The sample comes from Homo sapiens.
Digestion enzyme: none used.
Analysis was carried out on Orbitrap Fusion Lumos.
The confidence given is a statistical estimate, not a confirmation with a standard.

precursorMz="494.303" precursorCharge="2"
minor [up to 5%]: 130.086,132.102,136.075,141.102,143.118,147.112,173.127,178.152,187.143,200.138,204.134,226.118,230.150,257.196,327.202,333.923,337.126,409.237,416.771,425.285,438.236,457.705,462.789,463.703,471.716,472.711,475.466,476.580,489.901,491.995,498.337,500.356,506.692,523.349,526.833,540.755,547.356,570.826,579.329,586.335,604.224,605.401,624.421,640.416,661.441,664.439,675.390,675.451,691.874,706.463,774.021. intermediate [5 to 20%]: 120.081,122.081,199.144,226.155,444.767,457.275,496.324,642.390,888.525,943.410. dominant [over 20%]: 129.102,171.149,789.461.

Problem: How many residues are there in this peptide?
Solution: Residues: 10.

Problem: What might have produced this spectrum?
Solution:
#1 VVFGKPGVGK [secure]

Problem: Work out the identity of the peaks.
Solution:
  120.08 immonium F
  129.10 y1-H2O
  130.09 y1-NH3
  147.11 y1
  171.15 a2
  199.14 b2
  204.13 y2
  226.16 int KP
  444.77 y9²⁺
  457.28 y5
  642.39 y7
  789.46 y8
  888.53 y9

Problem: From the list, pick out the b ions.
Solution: b2.

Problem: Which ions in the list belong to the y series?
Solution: y1, y2, y5, y7, y8 and y9.